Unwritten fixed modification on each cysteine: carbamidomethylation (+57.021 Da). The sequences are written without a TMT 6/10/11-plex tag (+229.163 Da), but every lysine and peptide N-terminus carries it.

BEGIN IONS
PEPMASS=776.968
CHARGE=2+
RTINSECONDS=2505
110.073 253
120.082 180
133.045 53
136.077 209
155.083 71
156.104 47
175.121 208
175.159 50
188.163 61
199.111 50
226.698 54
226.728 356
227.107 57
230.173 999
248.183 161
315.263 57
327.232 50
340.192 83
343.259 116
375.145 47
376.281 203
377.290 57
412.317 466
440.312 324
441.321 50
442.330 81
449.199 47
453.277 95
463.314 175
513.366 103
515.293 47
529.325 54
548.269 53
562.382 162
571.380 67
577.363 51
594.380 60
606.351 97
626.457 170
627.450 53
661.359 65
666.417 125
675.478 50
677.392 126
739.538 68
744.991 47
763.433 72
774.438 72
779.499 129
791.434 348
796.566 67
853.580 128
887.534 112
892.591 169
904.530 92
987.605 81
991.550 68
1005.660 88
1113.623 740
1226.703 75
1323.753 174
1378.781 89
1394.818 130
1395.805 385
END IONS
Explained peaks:
y1 +R	175.121
y4 +GCG	449.199
y5 +V	548.269
y6 +I	661.359
y7 +L	774.438
y8 +L	887.534
y10 +PE	1113.623
y11 +I	1226.703
b1 +P	327.232
b2 +I	440.312
b4 +PE	666.417
b5 +L	779.499
b6 +L	892.591
b7 +I	1005.660
b11	1378.781
y3-NH3	375.145
a2	412.317
IPE internal	340.192
IPEL internal	453.277
imm C(cam)	133.045
tag ion	230.173
b2+i	441.321
Peptide call: PIPELLIVGCGR
Confidence in the match: 99%
Modifications: only the fixed ones
Formula: C67[13C]4H122N17[15N]O18S
Share of listed intensity explained: 46%
Bond coverage: 8 of 11
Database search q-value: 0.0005
Order not shown by the fragments: P3-E4, G9-G11

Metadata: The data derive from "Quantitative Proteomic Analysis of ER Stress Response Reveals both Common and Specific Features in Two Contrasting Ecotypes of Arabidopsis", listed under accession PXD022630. This sample is of Arabidopsis thaliana origin. Experimental condition: material: whole seedlings. Protease used: trypsin. Instrument and fragmentation method: Q Exactive, HCD.